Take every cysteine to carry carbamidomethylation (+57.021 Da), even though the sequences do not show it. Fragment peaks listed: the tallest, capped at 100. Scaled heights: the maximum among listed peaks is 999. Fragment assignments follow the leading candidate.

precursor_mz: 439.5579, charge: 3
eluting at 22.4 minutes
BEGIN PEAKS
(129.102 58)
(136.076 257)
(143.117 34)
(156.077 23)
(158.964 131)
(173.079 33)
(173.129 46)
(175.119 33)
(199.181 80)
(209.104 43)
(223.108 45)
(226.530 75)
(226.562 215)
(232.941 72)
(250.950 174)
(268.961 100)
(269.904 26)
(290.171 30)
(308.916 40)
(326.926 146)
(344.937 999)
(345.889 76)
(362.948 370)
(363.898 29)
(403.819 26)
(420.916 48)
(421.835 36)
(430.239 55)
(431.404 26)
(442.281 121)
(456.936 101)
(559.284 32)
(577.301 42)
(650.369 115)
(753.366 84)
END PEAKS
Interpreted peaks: 136.076 [Imm-Y], 753.366 [y7], 430.239 [y4], 223.108 [a2], 577.301 [y11 2+], 175.119 [y1], 559.284 [y5]
Possible identities:
1) YSSLIGHESPAR, fairly confident, 90%
Modified residues: none | Chemical formula: C57H89N17O19 | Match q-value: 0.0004 | Neutral mass: 1315.652 Da

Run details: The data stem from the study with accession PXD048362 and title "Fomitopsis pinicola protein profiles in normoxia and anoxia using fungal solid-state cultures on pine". In terms of species, the sample is from Fomitopsis pinicola. The peptides result from digestion with trypsin. Acquisition was done on Orbitrap Exploris 480.